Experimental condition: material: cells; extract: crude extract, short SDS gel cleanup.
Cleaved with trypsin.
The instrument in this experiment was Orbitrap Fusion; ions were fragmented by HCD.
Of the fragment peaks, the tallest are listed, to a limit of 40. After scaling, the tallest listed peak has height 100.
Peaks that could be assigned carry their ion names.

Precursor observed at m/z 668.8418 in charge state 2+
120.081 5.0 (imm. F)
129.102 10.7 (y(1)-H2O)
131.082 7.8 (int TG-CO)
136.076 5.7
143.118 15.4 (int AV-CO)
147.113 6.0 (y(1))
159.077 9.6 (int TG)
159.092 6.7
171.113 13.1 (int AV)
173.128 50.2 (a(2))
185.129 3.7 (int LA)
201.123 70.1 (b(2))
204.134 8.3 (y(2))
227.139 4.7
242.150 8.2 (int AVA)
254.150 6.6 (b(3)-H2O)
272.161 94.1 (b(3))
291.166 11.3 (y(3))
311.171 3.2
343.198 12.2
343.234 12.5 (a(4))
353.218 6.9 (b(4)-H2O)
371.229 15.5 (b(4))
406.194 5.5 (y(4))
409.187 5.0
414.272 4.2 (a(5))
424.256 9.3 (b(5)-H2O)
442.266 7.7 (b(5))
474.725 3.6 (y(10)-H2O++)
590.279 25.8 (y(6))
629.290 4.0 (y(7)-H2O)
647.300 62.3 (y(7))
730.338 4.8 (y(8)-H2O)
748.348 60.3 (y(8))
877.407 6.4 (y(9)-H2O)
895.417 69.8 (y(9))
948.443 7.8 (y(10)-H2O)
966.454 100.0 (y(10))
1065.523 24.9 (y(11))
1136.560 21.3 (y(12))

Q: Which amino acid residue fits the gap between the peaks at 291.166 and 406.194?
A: The gap comes to 115.028. The residue that fits is aspartate (D), residue mass 115.027.

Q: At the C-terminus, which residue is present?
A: Lysine [K].

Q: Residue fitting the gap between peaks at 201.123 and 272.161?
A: Peak-to-peak difference 71.038; matches alanine (A), residue mass 71.037.

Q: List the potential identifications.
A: SLAVAFTGPSDSGK 99%

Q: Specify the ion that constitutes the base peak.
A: At m/z 966.454: y(10), corresponding to the last 10 residues (AFTGPSDSGK), charge 1+.